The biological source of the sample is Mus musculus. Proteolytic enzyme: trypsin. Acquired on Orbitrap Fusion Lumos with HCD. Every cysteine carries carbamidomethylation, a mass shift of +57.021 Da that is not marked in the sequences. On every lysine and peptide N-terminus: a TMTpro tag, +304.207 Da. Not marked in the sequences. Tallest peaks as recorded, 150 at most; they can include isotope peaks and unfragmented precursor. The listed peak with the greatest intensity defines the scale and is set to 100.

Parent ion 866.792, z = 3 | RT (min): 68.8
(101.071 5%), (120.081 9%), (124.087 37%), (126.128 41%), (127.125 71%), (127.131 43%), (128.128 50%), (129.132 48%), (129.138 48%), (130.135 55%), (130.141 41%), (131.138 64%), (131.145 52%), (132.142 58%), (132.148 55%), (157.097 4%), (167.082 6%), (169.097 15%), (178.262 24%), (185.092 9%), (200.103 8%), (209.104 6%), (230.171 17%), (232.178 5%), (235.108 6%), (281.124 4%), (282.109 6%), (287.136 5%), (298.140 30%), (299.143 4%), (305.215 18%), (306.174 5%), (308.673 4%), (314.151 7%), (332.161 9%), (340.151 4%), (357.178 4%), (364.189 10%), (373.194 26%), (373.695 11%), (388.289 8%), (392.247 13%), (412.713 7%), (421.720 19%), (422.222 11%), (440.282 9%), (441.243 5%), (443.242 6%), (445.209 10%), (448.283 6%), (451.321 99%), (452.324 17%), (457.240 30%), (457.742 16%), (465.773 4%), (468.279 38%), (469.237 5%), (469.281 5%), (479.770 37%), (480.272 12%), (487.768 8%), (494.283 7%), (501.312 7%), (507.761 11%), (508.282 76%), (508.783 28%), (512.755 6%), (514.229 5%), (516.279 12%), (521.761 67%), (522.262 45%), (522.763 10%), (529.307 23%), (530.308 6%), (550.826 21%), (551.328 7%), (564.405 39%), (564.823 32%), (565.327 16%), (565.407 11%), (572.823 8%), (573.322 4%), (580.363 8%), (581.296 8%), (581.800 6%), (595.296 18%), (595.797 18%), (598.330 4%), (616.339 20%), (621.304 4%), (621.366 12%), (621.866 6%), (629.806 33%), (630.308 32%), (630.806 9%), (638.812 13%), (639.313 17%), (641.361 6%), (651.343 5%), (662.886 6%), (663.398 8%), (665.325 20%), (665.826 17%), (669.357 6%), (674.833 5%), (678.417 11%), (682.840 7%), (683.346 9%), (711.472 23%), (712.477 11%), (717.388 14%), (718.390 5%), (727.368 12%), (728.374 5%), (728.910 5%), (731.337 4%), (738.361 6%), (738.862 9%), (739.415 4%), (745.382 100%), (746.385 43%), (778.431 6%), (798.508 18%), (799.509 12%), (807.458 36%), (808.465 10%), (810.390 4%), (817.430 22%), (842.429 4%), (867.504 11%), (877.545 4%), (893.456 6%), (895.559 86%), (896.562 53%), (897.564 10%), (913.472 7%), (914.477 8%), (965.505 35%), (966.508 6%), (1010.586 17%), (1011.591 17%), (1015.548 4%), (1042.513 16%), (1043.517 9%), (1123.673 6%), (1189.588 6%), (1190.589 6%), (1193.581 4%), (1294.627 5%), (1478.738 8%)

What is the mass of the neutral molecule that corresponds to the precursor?
2597.354 Da; that is (m/z − 1.00728) times 3.

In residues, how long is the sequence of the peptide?
18 residues in total.

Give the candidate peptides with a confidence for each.
SHSEPAEFSAQLDPSFIK (good, 90%)

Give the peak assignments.
immonium Q = 101.07, immonium F = 120.08, tag reporter = 126.13, tag reporter = 127.13, tag reporter = 127.13, tag reporter = 128.13, tag reporter = 129.13, tag reporter = 129.14, tag reporter = 130.14, tag reporter = 130.14, tag reporter = 131.14, tag reporter = 131.15, tag reporter = 132.14, tag reporter = 132.15, internal PS-CO = 157.10, internal PS-H2O = 167.08, internal PA = 169.10, internal PS = 185.09, internal AQ = 200.10, internal FS = 235.11, internal SAQ = 287.14, internal EPA = 298.14, internal EPA isotope = 299.14, tag ion = 305.22, b3++ = 308.67, internal PSF-H2O = 314.15, internal PSF = 332.16, internal QLD = 357.18, b4-H2O++ = 364.19, b4++ = 373.19, b4++ isotope = 373.70, b1+ = 392.25, b5-H2O++ = 412.71, b5++ = 421.72, b5++ isotope = 422.22, internal PAEF = 445.21, y5++ = 448.28, y1+ = 451.32, y1+ isotope = 452.32, b6++ = 457.24, b6++ isotope = 457.74, a2+ = 501.31, b7-H2O++ = 512.76, b7++ = 521.76, b7++ isotope = 522.26, b7++ 2nd isotope = 522.76, b2+ = 529.31, b2+ isotope = 530.31, y2+ = 564.41, y2+ isotope = 565.41, b8++ = 595.30, b8++ isotope = 595.80, b3-H2O+ = 598.33, b3+ = 616.34, b9-H2O++ = 629.81, b9-H2O++ isotope = 630.31, b9-H2O++ 2nd isotope = 630.81, b9++ = 638.81, b9++ isotope = 639.31, b10-H2O++ = 665.33, b10-H2O++ isotope = 665.83, y3+ = 711.47, y3+ isotope = 712.48, a4+ = 717.39, a4+ isotope = 718.39, b4-H2O+ = 727.37, b4-H2O+ isotope = 728.37, b11++ = 738.36, b11++ isotope = 738.86, b4+ = 745.38, b4+ isotope = 746.39, y4+ = 798.51, y4+ isotope = 799.51, b5+ = 842.43, y5-H2O+ = 877.55, y5+ = 895.56, y5+ isotope = 896.56, y5+ 2nd isotope = 897.56, b6+ = 913.47, y6+ = 1010.59, y6+ isotope = 1011.59, b7+ = 1042.51, b7+ isotope = 1043.52, y7+ = 1123.67, b8+ = 1189.59, b8+ isotope = 1190.59

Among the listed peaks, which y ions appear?
y1, y2, y3, y4, y5, y6 and y7.